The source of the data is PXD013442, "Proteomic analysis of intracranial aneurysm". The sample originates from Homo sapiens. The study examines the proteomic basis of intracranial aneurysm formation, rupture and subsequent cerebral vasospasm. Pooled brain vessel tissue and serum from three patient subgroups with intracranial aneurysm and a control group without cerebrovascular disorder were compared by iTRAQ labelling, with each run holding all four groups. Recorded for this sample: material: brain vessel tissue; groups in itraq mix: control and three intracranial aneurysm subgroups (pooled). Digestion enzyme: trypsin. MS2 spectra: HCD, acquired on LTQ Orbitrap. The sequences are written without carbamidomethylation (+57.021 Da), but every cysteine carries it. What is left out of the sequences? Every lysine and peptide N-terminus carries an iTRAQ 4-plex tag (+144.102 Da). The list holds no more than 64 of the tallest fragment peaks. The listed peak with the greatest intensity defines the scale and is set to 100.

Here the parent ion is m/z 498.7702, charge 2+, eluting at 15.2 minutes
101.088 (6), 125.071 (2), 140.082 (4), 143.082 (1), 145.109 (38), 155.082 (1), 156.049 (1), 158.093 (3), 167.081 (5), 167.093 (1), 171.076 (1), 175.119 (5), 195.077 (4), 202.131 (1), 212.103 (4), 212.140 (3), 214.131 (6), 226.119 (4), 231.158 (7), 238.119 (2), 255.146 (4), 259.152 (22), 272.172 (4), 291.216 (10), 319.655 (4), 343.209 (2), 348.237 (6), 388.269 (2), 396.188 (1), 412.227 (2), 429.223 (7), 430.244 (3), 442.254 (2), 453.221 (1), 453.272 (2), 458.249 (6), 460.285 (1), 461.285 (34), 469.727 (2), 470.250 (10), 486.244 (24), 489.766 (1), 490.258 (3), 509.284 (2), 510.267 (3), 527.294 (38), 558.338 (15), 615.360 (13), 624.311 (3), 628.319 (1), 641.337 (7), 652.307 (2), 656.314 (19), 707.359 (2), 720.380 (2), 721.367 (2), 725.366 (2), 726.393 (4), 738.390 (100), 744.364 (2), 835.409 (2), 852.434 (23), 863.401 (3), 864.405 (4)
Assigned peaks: 175.119 = y1 | 272.172 = y2 | 343.209 = y3 | 430.244 = y4 | 527.294 = y5 | 641.337 = y6 | 738.390 = y7 | 259.152 = b1 | 470.250 = b3 | 725.366 = b6 | 158.093 = y1-NH3 | 255.146 = y2-NH3 | 412.227 = y4-H2O | 509.284 = y5-H2O | 510.267 = y5-NH3 | 624.311 = y6-NH3 | 720.380 = y7-H2O | 721.367 = y7-NH3 | 453.221 = b3-NH3 | 707.359 = b6-H2O | 231.158 = a1 | 442.254 = a3 | 489.766 = precursor-H2O++ | 490.258 = precursor-NH3++ | 212.103 = internal PN | 396.188 = internal PNPS | 145.109 = intact tag
Shortlist:
* NPNPSAPR	99%
Elemental formula: C39[13C]3H69N14[15N]O13 | Calculated monoisotopic mass: 995.5270 Da | Error: -1.2 ppm | Bonds covered: 7 of 7 | Protein match: Alpha-2-antiplasmin (SERPINF2, P08697)